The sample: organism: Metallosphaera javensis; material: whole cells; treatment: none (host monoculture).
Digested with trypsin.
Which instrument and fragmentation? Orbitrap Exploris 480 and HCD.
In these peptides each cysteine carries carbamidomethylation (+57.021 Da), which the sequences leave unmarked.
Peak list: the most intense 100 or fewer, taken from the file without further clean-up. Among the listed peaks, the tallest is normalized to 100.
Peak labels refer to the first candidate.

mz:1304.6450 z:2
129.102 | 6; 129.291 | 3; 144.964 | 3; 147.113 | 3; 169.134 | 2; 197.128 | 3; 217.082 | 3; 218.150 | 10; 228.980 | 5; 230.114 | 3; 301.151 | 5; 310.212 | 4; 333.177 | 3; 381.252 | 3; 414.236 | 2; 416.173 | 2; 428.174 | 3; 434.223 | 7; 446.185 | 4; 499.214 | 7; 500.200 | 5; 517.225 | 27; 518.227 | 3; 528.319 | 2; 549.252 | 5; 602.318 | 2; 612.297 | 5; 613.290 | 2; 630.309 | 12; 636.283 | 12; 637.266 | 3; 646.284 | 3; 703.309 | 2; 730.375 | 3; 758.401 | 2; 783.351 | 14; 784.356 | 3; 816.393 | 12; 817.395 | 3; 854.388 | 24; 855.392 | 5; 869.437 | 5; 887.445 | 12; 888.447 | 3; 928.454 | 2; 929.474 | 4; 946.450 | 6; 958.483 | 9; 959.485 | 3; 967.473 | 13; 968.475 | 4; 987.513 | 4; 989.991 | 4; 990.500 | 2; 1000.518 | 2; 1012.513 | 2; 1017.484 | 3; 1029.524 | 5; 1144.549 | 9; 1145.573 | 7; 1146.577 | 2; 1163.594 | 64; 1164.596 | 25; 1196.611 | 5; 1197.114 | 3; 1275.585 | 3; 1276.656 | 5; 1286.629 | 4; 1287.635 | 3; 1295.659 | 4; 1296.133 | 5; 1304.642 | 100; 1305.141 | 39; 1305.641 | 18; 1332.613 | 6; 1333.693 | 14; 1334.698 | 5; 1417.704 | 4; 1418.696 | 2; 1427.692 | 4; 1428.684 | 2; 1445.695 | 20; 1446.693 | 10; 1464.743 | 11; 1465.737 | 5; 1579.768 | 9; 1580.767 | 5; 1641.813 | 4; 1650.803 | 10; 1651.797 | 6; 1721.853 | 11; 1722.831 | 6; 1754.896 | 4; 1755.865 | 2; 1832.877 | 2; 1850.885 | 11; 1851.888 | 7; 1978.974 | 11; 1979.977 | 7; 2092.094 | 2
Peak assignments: none made
Sequence: no confident match
Precursor neutral mass: 2607.275 Da